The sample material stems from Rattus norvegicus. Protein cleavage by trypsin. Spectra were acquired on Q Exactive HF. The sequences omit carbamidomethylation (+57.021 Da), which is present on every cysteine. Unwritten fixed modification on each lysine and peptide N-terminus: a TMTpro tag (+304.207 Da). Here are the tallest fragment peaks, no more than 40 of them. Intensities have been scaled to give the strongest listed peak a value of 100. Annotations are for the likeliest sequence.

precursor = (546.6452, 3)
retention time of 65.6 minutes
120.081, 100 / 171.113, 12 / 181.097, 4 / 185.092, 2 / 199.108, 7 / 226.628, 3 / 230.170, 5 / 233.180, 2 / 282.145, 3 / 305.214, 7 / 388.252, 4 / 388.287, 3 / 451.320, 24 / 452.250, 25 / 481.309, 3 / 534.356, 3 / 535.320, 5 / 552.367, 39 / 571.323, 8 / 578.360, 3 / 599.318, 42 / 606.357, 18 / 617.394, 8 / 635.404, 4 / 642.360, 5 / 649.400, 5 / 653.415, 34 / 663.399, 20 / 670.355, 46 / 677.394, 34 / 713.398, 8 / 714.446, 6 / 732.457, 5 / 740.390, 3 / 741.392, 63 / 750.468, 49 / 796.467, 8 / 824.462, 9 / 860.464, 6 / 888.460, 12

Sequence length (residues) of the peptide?
Its length is 9 residues.

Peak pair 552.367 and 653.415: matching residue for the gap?
It works out to 101.048, which fits threonine (T) (residue mass 101.048).

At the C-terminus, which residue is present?
K (lysine).

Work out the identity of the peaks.
120.081 F immonium, 171.113 int PT-CO, 181.097 int PT-H2O, 199.108 int PT, 305.214 intact tag, 451.320 y1, 452.250 b1, 534.356 y2-H2O, 535.320 b2-CH4SO, 552.367 y2, 571.323 a2, 599.318 b2, 606.357 b3-CH4SO, 635.404 y3-H2O, 642.360 a3, 653.415 y3, 670.355 b3, 677.394 b4-CH4SO, 713.398 a4, 732.457 y4-H2O, 741.392 b4, 750.468 y4, 824.462 b5-CH4SO, 860.464 a5, 888.460 b5

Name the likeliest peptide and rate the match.
M[+15.9949]FAAFPTTK, high

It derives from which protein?
Hemoglobin subunit alpha-1/2 (Hba1, P01946), residues 33 to 41 (not unique: other genes encoding it, 5).

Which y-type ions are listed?
y1, y2, y3 and y4.

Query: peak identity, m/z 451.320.
At m/z 451.320: y1, corresponding to the last residue (K), charge 1+.